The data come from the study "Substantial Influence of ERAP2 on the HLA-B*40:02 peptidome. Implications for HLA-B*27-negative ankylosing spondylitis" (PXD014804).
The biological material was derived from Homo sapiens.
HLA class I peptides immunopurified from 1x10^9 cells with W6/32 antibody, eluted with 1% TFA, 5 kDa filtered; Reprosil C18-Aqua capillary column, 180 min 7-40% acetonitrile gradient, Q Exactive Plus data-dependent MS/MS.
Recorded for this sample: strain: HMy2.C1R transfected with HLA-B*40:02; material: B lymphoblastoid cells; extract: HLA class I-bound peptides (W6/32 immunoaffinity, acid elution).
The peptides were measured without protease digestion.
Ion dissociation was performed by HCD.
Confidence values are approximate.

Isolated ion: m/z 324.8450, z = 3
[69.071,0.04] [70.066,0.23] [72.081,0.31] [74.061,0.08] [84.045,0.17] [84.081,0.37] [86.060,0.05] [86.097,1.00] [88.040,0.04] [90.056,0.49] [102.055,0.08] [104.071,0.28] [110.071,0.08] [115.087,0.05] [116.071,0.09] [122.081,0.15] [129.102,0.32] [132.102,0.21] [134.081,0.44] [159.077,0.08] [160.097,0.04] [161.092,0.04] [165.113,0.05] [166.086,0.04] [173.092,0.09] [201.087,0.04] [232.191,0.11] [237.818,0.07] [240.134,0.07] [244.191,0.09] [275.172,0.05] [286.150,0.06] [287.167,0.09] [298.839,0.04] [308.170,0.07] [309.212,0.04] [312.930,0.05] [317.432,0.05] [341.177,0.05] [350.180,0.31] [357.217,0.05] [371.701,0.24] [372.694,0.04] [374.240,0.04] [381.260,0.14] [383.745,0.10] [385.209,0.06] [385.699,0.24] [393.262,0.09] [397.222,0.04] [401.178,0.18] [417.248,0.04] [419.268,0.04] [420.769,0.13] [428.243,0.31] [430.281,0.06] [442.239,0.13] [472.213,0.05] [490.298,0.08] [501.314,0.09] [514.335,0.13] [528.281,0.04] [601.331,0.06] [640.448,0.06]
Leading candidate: REDAARAIA (very high, 99%)
PTMs: none
Chemical formula: C39H69N15O14
Theoretical neutral mass: 971.5148 Da
Precursor error: -1.7 ppm
Protein: Eukaryotic translation initiation factor 3 subunit G (EIF3G, O75821)
Organism: Homo sapiens
Observed mass: 971.513 Da
Marked peaks:
[69.071,0.04][?] [70.066,0.23][?] [72.081,0.31][?] [74.061,0.08][?] [84.045,0.17][imm(E-H2O)] [84.081,0.37][?] [86.060,0.05][?] [86.097,1.00][imm(L/I)] [88.040,0.04][imm(D)] [90.056,0.49][y1+] [102.055,0.08][imm(E)] [104.071,0.28][?] [110.071,0.08][?] [115.087,0.05][?] [116.071,0.09][?] [122.081,0.15][?] [129.102,0.32][?] [132.102,0.21][?] [134.081,0.44][?] [159.077,0.08][?] [160.097,0.04][?] [161.092,0.04][?] [165.113,0.05][?] [166.086,0.04][?] [173.092,0.09][?] [201.087,0.04][?] [232.191,0.11][?] [237.818,0.07][?] [240.134,0.07][?] [244.191,0.09][?] [275.172,0.05][?] [286.150,0.06][b2+] [287.167,0.09][?] [298.839,0.04][?] [308.170,0.07][?] [309.212,0.04][?] [312.930,0.05][?] [317.432,0.05][?] [341.177,0.05][b6-H2O++] [350.180,0.31][b6++] [357.217,0.05][?] [371.701,0.24][?] [372.694,0.04][?] [374.240,0.04][?] [381.260,0.14][?] [383.745,0.10][?] [385.209,0.06][?] [385.699,0.24][b7++] [393.262,0.09][?] [397.222,0.04][?] [401.178,0.18][b3+] [417.248,0.04][?] [419.268,0.04][?] [420.769,0.13][?] [428.243,0.31][?] [430.281,0.06][y4+] [442.239,0.13][b8++] [472.213,0.05][b4+] [490.298,0.08][?] [501.314,0.09][y5+] [514.335,0.13][?] [528.281,0.04][?] [601.331,0.06][?] [640.448,0.06][?]